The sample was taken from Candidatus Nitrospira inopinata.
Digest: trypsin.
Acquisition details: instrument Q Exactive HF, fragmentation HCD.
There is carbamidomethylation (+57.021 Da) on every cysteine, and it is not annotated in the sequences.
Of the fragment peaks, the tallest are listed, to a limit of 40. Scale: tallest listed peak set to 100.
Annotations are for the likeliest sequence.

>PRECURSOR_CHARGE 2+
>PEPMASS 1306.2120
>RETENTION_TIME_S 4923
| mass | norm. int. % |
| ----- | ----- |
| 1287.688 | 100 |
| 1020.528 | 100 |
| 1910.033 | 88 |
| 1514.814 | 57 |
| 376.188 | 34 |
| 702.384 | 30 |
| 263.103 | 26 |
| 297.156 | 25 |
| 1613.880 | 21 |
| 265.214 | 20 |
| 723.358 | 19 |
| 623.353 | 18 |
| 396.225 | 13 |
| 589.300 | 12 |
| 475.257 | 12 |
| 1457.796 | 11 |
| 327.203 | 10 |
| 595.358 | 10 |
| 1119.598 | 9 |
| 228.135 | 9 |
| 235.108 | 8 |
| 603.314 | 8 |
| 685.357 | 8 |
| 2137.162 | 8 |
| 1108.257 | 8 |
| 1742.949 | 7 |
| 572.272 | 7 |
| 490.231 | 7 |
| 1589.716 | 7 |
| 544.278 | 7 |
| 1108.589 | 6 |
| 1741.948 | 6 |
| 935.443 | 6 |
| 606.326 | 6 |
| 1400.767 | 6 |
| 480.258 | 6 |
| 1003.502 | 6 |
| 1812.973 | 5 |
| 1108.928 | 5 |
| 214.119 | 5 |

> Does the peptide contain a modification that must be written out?
Modifications to report: none.

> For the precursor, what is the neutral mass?
Neutral mass = 2 × (m/z − 1.00728) = 2610.409 Da.

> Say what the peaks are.
int(VN) 214.119
int(NL) 228.135
a2 235.108
b2 263.103
int(PAQ) 297.156
int(LVN) 327.203
b3 376.188
int(NLPA) 396.225
b4 475.257
y4 480.258
b5-NH3 572.272
b5 589.300
b6-NH3 685.357
b6 702.384
y6 723.358
y9-NH3 1003.502
y9 1020.528
y10 1119.598
y12 1287.688
y13 1400.767
y14 1457.796
y15 1514.814
y16 1613.880
y17 1741.948
y17 M+1 1742.949
y18 1812.973
y19 1910.033
y21 2137.162

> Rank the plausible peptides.
DFLVNLPAQVGGLPAVPSIGWTFGR [0.99]

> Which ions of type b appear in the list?
b2, b3, b4, b5 and b6.

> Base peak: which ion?
Identity of m/z 1287.688: y12 - the last 12 residues (PAVPSIGWTFGR), charge 1+.